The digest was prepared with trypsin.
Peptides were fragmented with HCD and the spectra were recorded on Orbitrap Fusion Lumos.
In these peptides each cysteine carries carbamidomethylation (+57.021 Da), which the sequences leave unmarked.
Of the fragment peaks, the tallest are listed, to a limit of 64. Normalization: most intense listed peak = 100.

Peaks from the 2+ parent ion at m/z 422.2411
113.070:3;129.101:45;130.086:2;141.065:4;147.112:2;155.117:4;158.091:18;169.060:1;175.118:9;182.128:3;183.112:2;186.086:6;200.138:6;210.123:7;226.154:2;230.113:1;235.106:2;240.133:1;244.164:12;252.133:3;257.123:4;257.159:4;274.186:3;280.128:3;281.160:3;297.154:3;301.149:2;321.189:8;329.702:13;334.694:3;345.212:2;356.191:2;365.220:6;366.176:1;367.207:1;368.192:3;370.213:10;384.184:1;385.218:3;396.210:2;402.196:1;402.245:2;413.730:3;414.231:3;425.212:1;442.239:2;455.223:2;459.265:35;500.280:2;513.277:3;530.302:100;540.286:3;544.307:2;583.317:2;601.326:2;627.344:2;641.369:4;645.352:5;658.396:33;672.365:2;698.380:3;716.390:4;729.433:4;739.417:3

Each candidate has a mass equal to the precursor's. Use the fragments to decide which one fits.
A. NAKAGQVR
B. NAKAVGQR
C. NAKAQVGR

NAKAGQVR, labeled A. b and y ions matched to peaks: 12 for A, 9 for B and 10 for C.

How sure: 99%
Peak assignments:
- 530.30: y5+
- 459.27: y4+
- 658.40: y6+
- 158.09: a2+
- 329.70: y6++
- 175.12: y1+
- 321.19: y6-NH3++
- 200.14: int(AK)
- 186.09: b2+
- 365.22: y7++
- 257.16: y2-NH3+
- 729.43: y7+
- 257.12: int(AGQ)
- 641.37: y6-NH3+
- 297.15: b3-NH3+
- 385.22: b4+
- 368.19: b4-NH3+
- 274.19: y2+
- 513.28: y5-NH3+
- 413.73: parent-NH3++
- 442.24: b5+
- 356.19: int(AGQV)
- 402.25: y3+
- 367.21: b4-H2O+
- 425.21: b5-NH3+
- 169.06: b2-NH3+